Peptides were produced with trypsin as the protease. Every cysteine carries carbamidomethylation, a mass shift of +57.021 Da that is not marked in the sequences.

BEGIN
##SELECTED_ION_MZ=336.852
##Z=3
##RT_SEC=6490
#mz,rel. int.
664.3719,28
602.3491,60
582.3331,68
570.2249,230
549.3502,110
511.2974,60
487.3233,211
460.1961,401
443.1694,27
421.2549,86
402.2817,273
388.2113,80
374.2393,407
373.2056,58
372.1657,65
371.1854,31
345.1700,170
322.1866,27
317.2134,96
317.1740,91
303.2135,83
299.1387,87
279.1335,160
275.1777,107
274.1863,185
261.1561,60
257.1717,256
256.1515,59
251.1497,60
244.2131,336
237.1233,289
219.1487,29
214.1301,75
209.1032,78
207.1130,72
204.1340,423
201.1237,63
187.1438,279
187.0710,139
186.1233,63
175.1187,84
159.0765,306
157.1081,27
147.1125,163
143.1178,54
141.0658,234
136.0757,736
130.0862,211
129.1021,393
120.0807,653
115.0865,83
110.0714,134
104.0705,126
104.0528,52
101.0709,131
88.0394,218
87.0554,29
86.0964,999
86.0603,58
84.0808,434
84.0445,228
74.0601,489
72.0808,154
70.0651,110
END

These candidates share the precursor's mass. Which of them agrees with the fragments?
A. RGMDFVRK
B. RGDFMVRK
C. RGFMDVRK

RGMDFVRK, choice A. Count of matched b and y ions: 10 for A, 5 for B and 5 for C.

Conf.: 99%
Interpreted peaks:
  147.1125 y_1
  74.0601 y_1²⁺
  303.2135 y_2
  402.2817 y_3
  549.3502 y_4
  275.1777 y_4²⁺
  664.3719 y_5
  214.1301 b_2
  345.1700 b_3
  460.1961 b_4
  129.1021 y_1-H2O
  130.0862 y_1-NH3
  443.1694 b_4-NH3
  317.1740 a_3
  72.0808 immonium V
  84.0808 immonium K-NH3
  88.0394 immonium D
  104.0528 immonium M
  120.0807 immonium F